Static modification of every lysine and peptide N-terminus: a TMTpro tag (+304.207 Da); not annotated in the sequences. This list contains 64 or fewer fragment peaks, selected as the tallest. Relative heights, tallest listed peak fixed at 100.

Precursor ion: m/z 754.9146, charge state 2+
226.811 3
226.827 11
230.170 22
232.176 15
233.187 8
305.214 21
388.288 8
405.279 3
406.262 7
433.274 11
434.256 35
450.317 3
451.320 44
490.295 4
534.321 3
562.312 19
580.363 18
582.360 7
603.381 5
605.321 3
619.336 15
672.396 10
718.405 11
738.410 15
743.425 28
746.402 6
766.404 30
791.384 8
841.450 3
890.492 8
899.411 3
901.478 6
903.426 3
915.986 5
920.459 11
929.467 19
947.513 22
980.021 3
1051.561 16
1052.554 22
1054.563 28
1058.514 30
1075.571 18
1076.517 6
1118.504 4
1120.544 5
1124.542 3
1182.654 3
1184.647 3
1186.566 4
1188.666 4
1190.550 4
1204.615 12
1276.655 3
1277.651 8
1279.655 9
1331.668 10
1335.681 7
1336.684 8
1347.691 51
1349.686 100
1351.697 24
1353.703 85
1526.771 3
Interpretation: EQGFYEK (prob. 99%)
Error: -1.4 ppm | Matched intensity: 37%
What each peak is: 451.320 y1, 434.256 b1, 1058.514 b6, 766.404 b4, 743.425 y3, 947.513 y5, 305.214 whole tag, 562.312 b2, 929.467 b5, 580.363 y2, 1075.571 y6, 738.410 a4, 619.336 b3, 890.492 y4, 406.262 a1, 901.478 a5, 746.402 precursor-NH3++, 534.321 a2
Likely co-fragmented peptide: QGLDSDAEKEMK (3+, m/z 755.08): 490.295 b2, 582.360 y2, 603.381 b3, 718.405 b4, 920.459 b6, 1120.544 b8

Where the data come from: Protein digestion was performed with trypsin. Which instrument? Orbitrap Fusion Lumos.